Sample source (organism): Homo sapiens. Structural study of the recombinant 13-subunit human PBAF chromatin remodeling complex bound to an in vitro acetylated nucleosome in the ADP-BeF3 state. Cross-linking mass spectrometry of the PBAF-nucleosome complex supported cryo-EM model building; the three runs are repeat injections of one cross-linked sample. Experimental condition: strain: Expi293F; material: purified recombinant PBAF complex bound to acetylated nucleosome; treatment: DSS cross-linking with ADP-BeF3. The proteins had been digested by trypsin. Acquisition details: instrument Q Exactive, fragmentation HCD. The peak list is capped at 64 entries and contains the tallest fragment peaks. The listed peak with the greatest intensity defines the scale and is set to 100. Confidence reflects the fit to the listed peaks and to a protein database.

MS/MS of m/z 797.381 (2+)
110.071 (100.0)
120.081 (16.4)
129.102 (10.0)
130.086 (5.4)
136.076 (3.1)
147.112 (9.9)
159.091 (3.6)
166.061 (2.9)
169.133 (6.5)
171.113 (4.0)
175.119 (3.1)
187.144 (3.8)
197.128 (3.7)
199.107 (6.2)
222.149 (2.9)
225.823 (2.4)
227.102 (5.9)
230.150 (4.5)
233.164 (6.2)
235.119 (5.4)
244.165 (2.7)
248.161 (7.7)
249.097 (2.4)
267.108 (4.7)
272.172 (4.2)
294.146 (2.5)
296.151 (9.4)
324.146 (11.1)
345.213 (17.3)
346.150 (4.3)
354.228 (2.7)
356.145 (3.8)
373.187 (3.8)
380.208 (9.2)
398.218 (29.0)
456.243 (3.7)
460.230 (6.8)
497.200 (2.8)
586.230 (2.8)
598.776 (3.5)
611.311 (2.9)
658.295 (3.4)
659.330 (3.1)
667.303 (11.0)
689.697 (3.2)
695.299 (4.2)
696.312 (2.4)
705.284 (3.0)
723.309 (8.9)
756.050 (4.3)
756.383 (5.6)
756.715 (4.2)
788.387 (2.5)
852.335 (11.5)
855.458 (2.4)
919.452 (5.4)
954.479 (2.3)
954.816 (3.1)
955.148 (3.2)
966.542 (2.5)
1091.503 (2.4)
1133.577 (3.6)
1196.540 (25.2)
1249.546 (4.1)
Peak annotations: 147.112 = y1, 248.161 = y2, 345.213 = y3, 611.311 = y5, 1196.540 = y10, 598.776 = y10^2, 667.303 = y11^2, 398.218 = b3, 1249.546 = b10, 129.102 = y1-H2O, 130.086 = y1-NH3, 230.150 = y2-H2O, 456.243 = y4-H2O, 658.295 = y11-H2O^2, 380.208 = b3-H2O, 233.164 = a2, 171.113 = internal PT-CO, 199.107 = internal PT, 227.102 = internal PE, 235.119 = internal HP, 249.097 = internal EH-H2O, 267.108 = internal EH, 356.145 = internal PEE, 497.200 = internal ETEH, 586.230 = internal PEETE, 110.071 = H immonium, 120.081 = F immonium
Call: FIHPEETEHEPTK - 99%
Intensity explained: 66%
Bonds covered: 6 of 12
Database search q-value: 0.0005
Source protein: Protein polybromo-1 (PBRM1, Q86U86)
Residues: 1196-1208
Organism: Homo sapiens
Cleavage: one end was not made by the enzyme
Order not shown by the fragments: F1-I2, P4-E8, H9-E10